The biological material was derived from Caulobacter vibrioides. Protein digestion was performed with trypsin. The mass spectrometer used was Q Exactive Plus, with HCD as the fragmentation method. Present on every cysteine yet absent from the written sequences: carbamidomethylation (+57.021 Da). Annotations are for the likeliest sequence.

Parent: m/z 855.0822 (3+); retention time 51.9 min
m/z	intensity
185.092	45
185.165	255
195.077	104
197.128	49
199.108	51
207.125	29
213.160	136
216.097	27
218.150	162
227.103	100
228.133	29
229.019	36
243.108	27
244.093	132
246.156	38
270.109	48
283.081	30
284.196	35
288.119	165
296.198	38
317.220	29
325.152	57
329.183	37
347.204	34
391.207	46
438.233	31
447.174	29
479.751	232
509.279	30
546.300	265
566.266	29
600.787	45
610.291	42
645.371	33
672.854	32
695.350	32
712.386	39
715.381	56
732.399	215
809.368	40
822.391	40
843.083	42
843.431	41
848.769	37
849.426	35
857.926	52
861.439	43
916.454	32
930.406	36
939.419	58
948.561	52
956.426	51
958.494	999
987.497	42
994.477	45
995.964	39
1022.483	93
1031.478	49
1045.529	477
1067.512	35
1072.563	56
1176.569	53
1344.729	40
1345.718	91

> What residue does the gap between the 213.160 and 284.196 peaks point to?
For a gap of 71.036, the match is alanine (A), with residue mass 71.037.

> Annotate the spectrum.
- y2, 246.156
- y3, 347.204
- y5, 546.300
- y6, 645.371
- y7, 732.399
- y8, 861.439
- y9, 958.494
- y9(2+), 479.751
- y10, 1045.529
- y11, 1176.569
- b2, 213.160
- b3, 284.196
- b7, 712.386
- b10, 987.497
- y7-NH3, 715.381
- y8-H2O, 843.431
- b5-NH3, 438.233
- b7-NH3, 695.350
- a2, 185.165
- int. SP, 185.092
- int. PE-CO, 199.108
- int. TN, 216.097
- int. PE, 227.103
- int. ANG, 243.108

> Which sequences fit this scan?
VIANGAWGFAATNNMSPESVAQTAR, 99%

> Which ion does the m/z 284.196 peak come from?
At m/z 284.196: b3, corresponding to the first 3 residues (VIA), charge 1+.

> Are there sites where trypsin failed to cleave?
None were missed.